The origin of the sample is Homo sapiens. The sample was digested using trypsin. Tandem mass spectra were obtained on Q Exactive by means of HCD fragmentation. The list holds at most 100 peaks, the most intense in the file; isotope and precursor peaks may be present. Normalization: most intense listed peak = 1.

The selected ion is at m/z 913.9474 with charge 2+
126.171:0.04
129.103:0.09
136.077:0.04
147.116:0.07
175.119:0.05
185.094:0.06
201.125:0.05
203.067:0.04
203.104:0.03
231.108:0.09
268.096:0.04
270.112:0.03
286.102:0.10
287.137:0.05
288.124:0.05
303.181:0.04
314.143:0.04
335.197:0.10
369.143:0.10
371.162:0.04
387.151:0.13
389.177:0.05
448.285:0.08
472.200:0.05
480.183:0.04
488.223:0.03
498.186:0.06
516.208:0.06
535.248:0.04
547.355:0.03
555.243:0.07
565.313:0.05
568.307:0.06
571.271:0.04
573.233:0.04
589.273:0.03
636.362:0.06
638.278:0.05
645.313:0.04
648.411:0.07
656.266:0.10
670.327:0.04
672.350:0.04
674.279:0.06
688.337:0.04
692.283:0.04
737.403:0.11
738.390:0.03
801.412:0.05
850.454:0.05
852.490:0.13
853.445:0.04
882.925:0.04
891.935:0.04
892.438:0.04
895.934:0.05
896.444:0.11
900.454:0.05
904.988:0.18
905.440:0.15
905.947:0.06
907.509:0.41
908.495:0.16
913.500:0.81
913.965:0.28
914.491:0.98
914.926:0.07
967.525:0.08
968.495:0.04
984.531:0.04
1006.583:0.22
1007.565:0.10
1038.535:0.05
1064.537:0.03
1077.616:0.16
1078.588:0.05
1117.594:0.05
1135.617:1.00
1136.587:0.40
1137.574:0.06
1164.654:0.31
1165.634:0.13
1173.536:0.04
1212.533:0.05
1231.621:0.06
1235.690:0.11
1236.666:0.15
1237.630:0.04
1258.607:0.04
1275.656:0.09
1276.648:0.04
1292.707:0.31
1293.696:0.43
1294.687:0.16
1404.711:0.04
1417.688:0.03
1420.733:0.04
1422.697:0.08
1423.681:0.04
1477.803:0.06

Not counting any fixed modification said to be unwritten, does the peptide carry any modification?
None.

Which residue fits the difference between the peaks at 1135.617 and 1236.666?
Gap 101.049: threonine (T), residue mass 101.048.

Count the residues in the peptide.
Length: 18 residues.

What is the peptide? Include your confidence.
DSTTEGTPADGFTVLSTK
Estimated confidence: 0.99

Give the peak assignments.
[(129.103, "y1-H2O"), (147.116, "y1"), (203.067, "b2"), (270.112, "int. TEG-H2O"), (286.102, "b3-H2O"), (288.124, "int. TEG"), (335.197, "y3"), (387.151, "b4-H2O"), (448.285, "y4"), (488.223, "int. PADGF"), (516.208, "b5-H2O"), (547.355, "y5"), (568.307, "y11++"), (573.233, "b6-H2O"), (589.273, "int. PADGFT"), (648.411, "y6"), (674.279, "b7-H2O"), (692.283, "b7"), (852.490, "y8"), (905.440, "prec-NH3++"), (905.947, "prec-NH3++ isotope"), (967.525, "y9"), (1038.535, "y10"), (1117.594, "y11-H2O"), (1135.617, "y11"), (1236.666, "y12"), (1275.656, "y13-H2O"), (1293.696, "y13"), (1404.711, "y14-H2O"), (1422.697, "y14")]

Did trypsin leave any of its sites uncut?
Count: 0.

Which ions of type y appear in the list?
y1, y3, y4, y5, y6, y8, y9, y10, y11, y12, y13 and y14.

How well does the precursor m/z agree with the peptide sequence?
Theory gives m/z 913.9364; the error is then +12.1 ppm.

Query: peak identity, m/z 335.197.
Peak at m/z 335.197, assigned y3: the last 3 residues (STK), charge 1+.